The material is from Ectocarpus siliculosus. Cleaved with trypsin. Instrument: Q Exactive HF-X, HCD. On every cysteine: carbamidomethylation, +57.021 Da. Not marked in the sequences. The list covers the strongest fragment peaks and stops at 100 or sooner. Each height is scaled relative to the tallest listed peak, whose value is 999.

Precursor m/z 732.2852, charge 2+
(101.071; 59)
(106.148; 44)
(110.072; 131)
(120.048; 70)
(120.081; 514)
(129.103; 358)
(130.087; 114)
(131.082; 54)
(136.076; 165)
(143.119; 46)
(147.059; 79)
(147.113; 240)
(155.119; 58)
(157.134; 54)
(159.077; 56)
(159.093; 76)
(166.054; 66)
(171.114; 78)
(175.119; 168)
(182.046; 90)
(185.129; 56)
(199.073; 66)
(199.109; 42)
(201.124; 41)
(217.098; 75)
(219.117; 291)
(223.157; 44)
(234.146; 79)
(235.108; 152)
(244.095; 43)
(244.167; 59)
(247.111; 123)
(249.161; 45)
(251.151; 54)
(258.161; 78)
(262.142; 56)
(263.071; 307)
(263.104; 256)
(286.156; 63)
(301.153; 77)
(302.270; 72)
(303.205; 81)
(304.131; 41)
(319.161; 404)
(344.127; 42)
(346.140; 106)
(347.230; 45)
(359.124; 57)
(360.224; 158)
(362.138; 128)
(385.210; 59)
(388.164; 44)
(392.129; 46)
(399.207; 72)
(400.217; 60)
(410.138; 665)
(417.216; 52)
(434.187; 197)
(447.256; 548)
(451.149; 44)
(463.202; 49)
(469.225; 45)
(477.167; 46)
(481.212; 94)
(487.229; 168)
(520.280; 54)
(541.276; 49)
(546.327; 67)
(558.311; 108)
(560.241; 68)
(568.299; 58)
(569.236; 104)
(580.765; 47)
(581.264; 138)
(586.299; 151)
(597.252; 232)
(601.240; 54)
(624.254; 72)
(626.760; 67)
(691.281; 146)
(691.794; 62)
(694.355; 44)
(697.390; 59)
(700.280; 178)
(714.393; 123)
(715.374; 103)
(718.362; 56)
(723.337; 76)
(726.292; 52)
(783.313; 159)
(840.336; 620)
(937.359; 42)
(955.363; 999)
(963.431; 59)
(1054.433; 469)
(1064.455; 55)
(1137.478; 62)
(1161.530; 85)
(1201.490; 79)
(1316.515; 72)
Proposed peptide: FDM[Oxidation]VDGGEYDGDK 0.99
Molecular formula: C61H86N14O26S
Error: +0.0 ppm
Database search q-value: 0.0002
From protein: protochlorophyllide reductase (Esi_0290_0015, D7FVG7)
Position in protein: 207-219
Species: Ectocarpus siliculosus
Assigned peaks: 120.081 -> imm(F); 129.103 -> y1-H2O; 130.087 -> y1-NH3; 136.076 -> imm(Y); 147.113 -> y1; 219.117 -> internal-M[Oxidation]V-CO; 235.108 -> a2; 244.095 -> internal-GGE; 247.111 -> internal-M[Oxidation]V; 262.142 -> y2; 263.071 -> internal-DM[Oxidation]; 263.104 -> b2; 301.153 -> y3-H2O; 319.161 -> y3; 346.140 -> b3-CH4SO; 362.138 -> internal-DM[Oxidation]V; 392.129 -> b3-H2O; 410.138 -> b3; 434.187 -> y4; 451.149 -> internal-YDGD; 477.167 -> internal-DM[Oxidation]VD; 569.236 -> y11-CH4SO++; 597.252 -> y5; 601.240 -> y11++; 726.292 -> y6; 783.313 -> y7; 840.336 -> y8; 937.359 -> y9-H2O; 955.363 -> y9; 1054.433 -> y10; 1316.515 -> y12